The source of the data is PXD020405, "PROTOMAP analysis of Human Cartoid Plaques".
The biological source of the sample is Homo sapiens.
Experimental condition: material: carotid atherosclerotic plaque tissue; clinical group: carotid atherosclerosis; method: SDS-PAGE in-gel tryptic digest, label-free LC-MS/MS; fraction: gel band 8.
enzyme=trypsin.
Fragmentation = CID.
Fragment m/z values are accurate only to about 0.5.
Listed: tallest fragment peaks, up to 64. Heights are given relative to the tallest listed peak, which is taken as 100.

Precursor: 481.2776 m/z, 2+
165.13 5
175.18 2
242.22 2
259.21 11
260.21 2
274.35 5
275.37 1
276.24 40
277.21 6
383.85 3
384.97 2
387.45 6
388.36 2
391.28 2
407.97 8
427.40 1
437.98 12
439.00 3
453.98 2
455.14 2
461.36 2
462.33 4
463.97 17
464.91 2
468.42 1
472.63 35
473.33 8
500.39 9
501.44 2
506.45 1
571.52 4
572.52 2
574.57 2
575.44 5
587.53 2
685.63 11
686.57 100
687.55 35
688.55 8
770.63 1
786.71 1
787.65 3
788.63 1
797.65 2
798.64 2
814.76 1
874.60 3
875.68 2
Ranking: {"FQN(deam)ALLVR": "90%"}
Chemical formula: C44H72N12O12 | Calculated monoisotopic mass: 960.5393 Da | Bond coverage: 7 of 7 | Order not shown by the fragments: none
Fragment assignments: y1 at 175.18; y2 at 274.35; y3 at 387.45; y4 at 500.39; y5 at 571.52; y6 at 686.57; y7++ at 407.97; b2 at 276.24; b4 at 462.33; b5 at 575.44; b6 at 688.55; b7 at 787.65; b2-NH3 at 259.21; parent-H2O++ at 472.63; y3 13C at 388.36; y4 13C at 501.44; y6 13C at 687.55; b7 13C at 788.63